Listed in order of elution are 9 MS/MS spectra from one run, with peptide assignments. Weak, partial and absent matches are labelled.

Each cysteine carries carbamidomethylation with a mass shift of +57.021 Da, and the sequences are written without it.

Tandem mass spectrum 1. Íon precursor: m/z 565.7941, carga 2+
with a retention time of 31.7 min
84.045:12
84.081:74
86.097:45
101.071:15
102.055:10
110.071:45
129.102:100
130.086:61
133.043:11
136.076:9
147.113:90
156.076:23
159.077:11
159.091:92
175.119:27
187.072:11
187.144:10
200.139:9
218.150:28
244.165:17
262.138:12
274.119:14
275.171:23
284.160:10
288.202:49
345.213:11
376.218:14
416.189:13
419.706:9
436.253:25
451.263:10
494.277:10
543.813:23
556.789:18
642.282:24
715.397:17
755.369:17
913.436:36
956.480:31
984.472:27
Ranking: {"QSNPSQLTQK": 0.90}
Mods: none; Intensity explained: 50%; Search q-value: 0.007; Precursor neutral mass: 1129.574 Da; Order not shown by the fragments: Q1-Q6
Interpreted peaks: [(129.102, "y1-H2O"), (147.113, "y1"), (84.081, "imm(K-NH3)"), (130.086, "y1-NH3"), (86.097, "imm(L/I)"), (956.480, "a9"), (984.472, "b9"), (642.282, "b6"), (275.171, "y2"), (556.789, "precursor-H2O++"), (755.369, "b7"), (101.071, "a1"), (376.218, "y3"), (84.045, "imm(Q-NH3)")]

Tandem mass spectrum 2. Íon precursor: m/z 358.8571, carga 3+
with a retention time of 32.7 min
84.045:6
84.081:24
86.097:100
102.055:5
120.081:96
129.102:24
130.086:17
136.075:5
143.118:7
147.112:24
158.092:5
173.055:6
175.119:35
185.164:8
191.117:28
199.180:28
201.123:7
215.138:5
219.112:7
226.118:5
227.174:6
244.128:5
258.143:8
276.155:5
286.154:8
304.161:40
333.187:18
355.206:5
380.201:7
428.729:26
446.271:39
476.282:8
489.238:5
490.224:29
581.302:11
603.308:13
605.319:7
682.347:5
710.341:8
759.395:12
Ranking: {"FAPTRPEEK": 0.99}
Mods: none; Intensity explained: 45%; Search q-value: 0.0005; Taxon: Mus musculus; Precursor neutral mass: 1073.549 Da; Order not shown by the fragments: F1-A2, T4-E7
Interpreted peaks: [(120.081, "imm(F)"), (191.117, "a2"), (428.729, "y7++"), (84.081, "imm(K-NH3)"), (129.102, "y1-H2O"), (147.112, "y1"), (130.086, "y1-NH3"), (759.395, "y6"), (581.302, "int. PTRPE"), (286.154, "y7+++"), (258.143, "y2-H2O"), (710.341, "int. PTRPEE"), (380.201, "y6++"), (219.112, "b2"), (84.045, "imm(E-H2O)"), (276.155, "y2"), (355.206, "int. PTR"), (102.055, "imm(E)")]

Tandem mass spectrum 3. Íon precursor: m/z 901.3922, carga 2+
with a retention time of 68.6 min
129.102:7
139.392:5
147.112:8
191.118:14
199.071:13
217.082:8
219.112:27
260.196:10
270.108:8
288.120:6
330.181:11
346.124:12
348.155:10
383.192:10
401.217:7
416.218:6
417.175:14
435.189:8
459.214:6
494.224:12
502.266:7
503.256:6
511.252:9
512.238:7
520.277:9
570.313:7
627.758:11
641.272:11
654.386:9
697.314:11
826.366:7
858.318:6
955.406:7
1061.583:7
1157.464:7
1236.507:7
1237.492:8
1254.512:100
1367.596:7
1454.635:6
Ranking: {"FAESLPSDEEGENYSK": 0.99}
Mods: none; Intensity explained: 70%; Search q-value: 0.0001; Taxon: Mus musculus; Precursor neutral mass: 1800.770 Da; Order not shown by the fragments: F1-A2, S7-D8, G11-E12, N13-S15
Interpreted peaks: [(1254.512, "y11"), (219.112, "b2"), (417.175, "b4-H2O"), (191.118, "a2"), (199.071, "int. ES-H2O"), (494.224, "y4-NH3"), (697.314, "y6"), (627.758, "y11++"), (348.155, "b3"), (511.252, "y4"), (270.108, "int. AES-H2O"), (1237.492, "y11-NH3"), (147.112, "y1"), (435.189, "b4"), (217.082, "int. ES"), (1157.464, "y10"), (1236.507, "y11-H2O"), (129.102, "y1-H2O"), (1367.596, "y12"), (955.406, "y8"), (826.366, "y7"), (288.120, "int. AES"), (1454.635, "y13")]

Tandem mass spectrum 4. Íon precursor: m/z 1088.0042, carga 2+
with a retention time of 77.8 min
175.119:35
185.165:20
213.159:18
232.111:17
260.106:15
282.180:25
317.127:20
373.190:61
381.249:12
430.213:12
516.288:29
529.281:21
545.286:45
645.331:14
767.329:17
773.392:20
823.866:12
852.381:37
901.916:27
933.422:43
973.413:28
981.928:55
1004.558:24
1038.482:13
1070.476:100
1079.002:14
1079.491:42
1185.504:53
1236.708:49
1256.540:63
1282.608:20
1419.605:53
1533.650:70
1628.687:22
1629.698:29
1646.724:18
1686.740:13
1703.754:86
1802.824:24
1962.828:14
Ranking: {"VICVGLNYADHCQEQNVR": 0.99}
Mods: only the fixed ones; Intensity explained: 84%; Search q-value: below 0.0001; Taxon: Mus musculus; Precursor neutral mass: 2173.994 Da; Order not shown by the fragments: Q15-V17
Interpreted peaks: [(1070.476, "y8"), (1703.754, "y14"), (1533.650, "y12"), (1256.540, "y10"), (373.190, "b3"), (981.928, "y16++"), (1185.504, "y9"), (1419.605, "y11"), (933.422, "y7"), (1079.491, "precursor-NH3++"), (852.381, "y14++"), (175.119, "y1"), (1629.698, "y13-NH3"), (516.288, "y4"), (973.413, "y16-NH3++"), (901.916, "y15++"), (1802.824, "y15"), (529.281, "b5"), (773.392, "y6"), (317.127, "int. CVG"), (185.165, "a2"), (1646.724, "y13"), (213.159, "b2"), (232.111, "int. CV-CO"), (767.329, "y12++"), (260.106, "int. CV"), (645.331, "y5"), (1079.002, "precursor-H2O++"), (1038.482, "y17++"), (1686.740, "y14-NH3"), (430.213, "int. ICVG"), (823.866, "y13++")]

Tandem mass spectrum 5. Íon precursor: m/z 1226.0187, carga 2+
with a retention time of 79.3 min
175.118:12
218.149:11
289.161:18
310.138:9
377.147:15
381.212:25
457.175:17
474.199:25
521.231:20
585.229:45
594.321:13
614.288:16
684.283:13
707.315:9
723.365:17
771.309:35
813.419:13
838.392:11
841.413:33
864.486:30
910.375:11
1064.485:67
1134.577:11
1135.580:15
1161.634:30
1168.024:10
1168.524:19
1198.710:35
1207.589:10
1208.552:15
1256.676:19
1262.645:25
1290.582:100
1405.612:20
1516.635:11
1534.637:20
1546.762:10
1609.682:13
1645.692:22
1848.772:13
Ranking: {"EPTM[Oxidation]QWQEDPEPEDENVYAK": 0.99}
Mods: oxidation on M4; Intensity explained: 57%; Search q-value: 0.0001; Taxon: Mus musculus; Precursor neutral mass: 2450.023 Da; Order not shown by the fragments: E1-Q5, W6-Q7, P10-E11, P12-E13, N16-V17, A19-K20
Interpreted peaks: [(1290.582, "y11"), (1064.485, "y9"), (585.229, "b5-H2O"), (771.309, "b6-H2O"), (474.199, "int. PTM[Oxidation]Q"), (381.212, "y3"), (1645.692, "y14-NH3"), (1405.612, "y12"), (1534.637, "y13"), (723.365, "y6"), (457.175, "b4-H2O"), (377.147, "int. TM[Oxidation]Q"), (684.283, "int. PEDENV"), (1848.772, "y15"), (594.321, "y5"), (1516.635, "y13-H2O"), (218.149, "y2"), (838.392, "y7"), (310.138, "b3-H2O")]

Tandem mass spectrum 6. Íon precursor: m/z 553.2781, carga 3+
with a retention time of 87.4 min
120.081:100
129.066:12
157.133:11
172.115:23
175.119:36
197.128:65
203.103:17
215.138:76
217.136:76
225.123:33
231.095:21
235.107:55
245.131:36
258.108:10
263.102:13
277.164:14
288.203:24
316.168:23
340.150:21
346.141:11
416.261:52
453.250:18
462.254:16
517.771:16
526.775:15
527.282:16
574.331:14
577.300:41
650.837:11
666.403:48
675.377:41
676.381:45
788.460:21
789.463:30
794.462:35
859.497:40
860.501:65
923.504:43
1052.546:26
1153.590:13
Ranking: {"ELDFTEEQIHQIR": 0.99}
Mods: none; Intensity explained: 59%; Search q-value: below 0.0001; Taxon: Mus musculus; Precursor neutral mass: 1656.812 Da; Order not shown by the fragments: E1-D3
Interpreted peaks: [(120.081, "imm(F)"), (215.138, "a2"), (235.107, "int. DF-CO"), (416.261, "y3"), (666.403, "y5"), (923.504, "y7"), (577.300, "y9++"), (175.119, "y1"), (794.462, "y6"), (225.123, "b2-H2O"), (1052.546, "y8"), (288.203, "y2"), (231.095, "int. TE"), (340.150, "b3-H2O"), (453.250, "y7-H2O++"), (203.103, "int. TE-CO"), (462.254, "y7++"), (517.771, "y8-H2O++"), (526.775, "y8++"), (277.164, "y4++"), (1153.590, "y9"), (263.102, "int. DF"), (650.837, "y10++"), (258.108, "int. EQ")]

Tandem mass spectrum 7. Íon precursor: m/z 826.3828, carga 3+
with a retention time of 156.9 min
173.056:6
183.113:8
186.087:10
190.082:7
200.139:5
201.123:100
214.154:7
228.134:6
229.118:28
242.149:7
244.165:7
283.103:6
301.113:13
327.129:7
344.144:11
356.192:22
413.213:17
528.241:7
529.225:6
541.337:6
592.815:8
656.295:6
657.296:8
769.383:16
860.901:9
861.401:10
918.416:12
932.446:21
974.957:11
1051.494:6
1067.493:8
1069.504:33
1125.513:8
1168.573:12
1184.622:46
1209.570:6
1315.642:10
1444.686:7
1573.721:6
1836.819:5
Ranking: {"DLDGQLDFEEFVHYLQDHEK": 0.99}
Mods: none; Intensity explained: 71%; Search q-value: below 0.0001; Taxon: Mus musculus; Precursor neutral mass: 2476.127 Da; Order not shown by the fragments: D1-L2, G4-Q5, H18-K20
Interpreted peaks: [(201.123, "a2"), (1069.504, "y8"), (229.118, "b2"), (932.446, "y7"), (413.213, "y3"), (769.383, "y6"), (301.113, "int. DGQ"), (918.416, "y14++"), (1168.573, "y9"), (974.957, "y15++"), (344.144, "b3"), (1315.642, "y10"), (861.401, "y13++ 13C"), (186.087, "int. GQ"), (860.901, "y13++"), (1067.493, "y17++"), (242.149, "int. QL"), (1444.686, "y11"), (528.241, "y4"), (214.154, "int. QL-CO"), (529.225, "b5"), (656.295, "y5"), (1573.721, "y12"), (1051.494, "y8-H2O"), (173.056, "int. DG")]

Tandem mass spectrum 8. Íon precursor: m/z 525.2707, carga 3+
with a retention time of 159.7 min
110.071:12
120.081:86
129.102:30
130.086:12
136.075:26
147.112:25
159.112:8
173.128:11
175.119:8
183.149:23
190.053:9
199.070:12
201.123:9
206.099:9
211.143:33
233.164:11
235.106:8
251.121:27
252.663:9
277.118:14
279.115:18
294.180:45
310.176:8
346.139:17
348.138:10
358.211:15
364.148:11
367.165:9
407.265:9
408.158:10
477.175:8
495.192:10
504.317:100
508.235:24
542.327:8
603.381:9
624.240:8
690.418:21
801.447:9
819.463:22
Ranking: {"MFESFIESVPLFK": 0.99}
Mods: none; Intensity explained: 76%; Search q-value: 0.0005; Taxon: Mus musculus; Precursor neutral mass: 1572.790 Da; Order not shown by the fragments: M1-F2, F5-I6
Interpreted peaks: [(504.317, "y4"), (120.081, "imm(F)"), (294.180, "y2"), (211.143, "int. PL"), (129.102, "y1-H2O"), (251.121, "a2"), (147.112, "y1"), (183.149, "int. PL-CO"), (819.463, "y7"), (690.418, "y6"), (279.115, "b2"), (346.139, "int. FES-H2O"), (358.211, "int. PLF"), (277.118, "int. FE"), (130.086, "y1-NH3"), (364.148, "int. FES"), (408.158, "b3"), (495.192, "b4"), (252.663, "y4++"), (407.265, "y3"), (801.447, "y7-H2O"), (603.381, "y5"), (477.175, "b4-H2O"), (235.106, "int. SF")]

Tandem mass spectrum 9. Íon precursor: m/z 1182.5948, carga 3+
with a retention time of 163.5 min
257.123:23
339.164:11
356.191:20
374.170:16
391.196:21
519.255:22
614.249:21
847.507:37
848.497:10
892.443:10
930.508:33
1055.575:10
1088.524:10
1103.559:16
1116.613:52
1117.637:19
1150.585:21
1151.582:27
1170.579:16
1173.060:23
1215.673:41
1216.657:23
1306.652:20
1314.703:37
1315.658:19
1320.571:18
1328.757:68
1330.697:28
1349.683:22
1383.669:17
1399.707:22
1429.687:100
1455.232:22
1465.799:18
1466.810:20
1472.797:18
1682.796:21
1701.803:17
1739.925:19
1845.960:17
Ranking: {"TGSESSRPNTALLDPSSPEFSAVVSVGDWLQAIK": 0.60}
Precursor neutral mass: 3544.763 Da
Interpreted peaks: [(1429.687, "b14"), (1116.613, "y10"), (1215.673, "y11"), (930.508, "y8"), (1682.796, "b17-H2O"), (1472.797, "y14"), (1845.960, "y17"), (374.170, "int. PEF")]

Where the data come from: The biological material was derived from Mus musculus. Recorded for this sample: genotype: wild type. Digestion protease: trypsin. Measured on Q Exactive Plus (HCD).